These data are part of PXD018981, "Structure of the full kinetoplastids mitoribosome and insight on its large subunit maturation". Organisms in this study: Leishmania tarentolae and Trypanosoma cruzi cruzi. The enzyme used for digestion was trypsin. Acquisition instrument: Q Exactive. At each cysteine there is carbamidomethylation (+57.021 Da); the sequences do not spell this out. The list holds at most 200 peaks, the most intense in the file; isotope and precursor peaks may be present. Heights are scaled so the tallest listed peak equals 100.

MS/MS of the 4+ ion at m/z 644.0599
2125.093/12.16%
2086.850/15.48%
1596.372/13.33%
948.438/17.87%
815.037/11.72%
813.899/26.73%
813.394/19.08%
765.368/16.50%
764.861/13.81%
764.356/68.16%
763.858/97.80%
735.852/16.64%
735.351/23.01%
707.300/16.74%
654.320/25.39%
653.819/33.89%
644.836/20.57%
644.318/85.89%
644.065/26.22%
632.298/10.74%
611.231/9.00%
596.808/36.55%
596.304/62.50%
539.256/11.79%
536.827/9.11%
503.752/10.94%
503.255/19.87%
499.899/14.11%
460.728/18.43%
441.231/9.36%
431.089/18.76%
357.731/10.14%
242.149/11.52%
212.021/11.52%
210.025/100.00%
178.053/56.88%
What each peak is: 503.26 [y7++], 596.30 [y9++], 653.82 [y10++], 735.35 [y11++], 763.86 [y12++], 813.39 [y13++], 242.15 [b2], 948.44 [b9], 503.75 [y7++ isotope], 596.81 [y9++ isotope], 654.32 [y10++ isotope], 735.85 [y11++ isotope], 764.36 [y12++ isotope], 764.86 [y12++ 2nd isotope], 765.37 [y12++ 3rd isotope], 813.90 [y13++ isotope]
Sequence: IQGKADDGYVGYDSVPYHRYNR 90%
Modifications: none; Elemental formula: C114H165N33O36; Precursor error: +0.4 ppm; Cleavages seen: 7 of 21; Neutral mass: 2572.210 Da; Residues the ladder does not order: I1-Q2, G3-Y9, S14-V15, P16-R22